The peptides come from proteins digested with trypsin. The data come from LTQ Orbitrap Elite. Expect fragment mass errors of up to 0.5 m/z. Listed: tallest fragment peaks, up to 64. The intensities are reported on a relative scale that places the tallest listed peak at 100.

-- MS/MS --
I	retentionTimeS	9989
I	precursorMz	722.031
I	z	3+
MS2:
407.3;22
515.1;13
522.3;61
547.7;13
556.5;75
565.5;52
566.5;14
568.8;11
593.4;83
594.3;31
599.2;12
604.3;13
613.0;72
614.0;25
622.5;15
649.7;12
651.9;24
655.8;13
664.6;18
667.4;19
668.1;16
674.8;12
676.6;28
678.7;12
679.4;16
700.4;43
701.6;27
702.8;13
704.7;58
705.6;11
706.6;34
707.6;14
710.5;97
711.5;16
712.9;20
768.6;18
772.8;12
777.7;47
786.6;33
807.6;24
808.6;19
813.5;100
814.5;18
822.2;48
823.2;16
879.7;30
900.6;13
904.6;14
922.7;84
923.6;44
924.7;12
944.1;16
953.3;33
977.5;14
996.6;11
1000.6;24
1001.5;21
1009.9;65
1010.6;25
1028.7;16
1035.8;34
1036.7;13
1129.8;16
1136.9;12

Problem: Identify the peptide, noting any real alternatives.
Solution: RDAEEVISQTIDTIADM(+15.99)IK [near certain, 99%]

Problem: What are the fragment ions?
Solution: b7 at 813.5, y8 at 922.7, y5 at 593.4, b18^2+ at 1009.9, y4 at 522.3, b10^2+ at 565.5, b15^2+ at 822.2, b14-18^2+ at 777.7, y8 iso1 at 923.6, b6 at 700.4, y9 at 1035.8, y6 at 706.6, b14^2+ at 786.6, b17^2+ at 953.3, y5 iso1 at 594.3, b16^2+ at 879.7, y12^2+ at 676.6, y7 at 807.6, y3 at 407.3, b7 iso1 at 814.5, b9 at 1028.7, b12^2+ at 679.4, b10 at 1129.8, y6 iso1 at 707.6, y8-18 at 904.6, b9^2+ at 515.1, b8 at 900.6, y9 iso1 at 1036.7, y10 at 1136.9, y10^2+ at 568.8

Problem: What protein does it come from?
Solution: Collagen alpha-1(VI) chain (LOC100623720, A0A8D1S3E5), residues 222 to 240.

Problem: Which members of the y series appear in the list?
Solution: y3, y4, y5, y6, y7, y8, y9, y10 and y12.

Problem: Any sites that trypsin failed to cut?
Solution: 1, located after R1.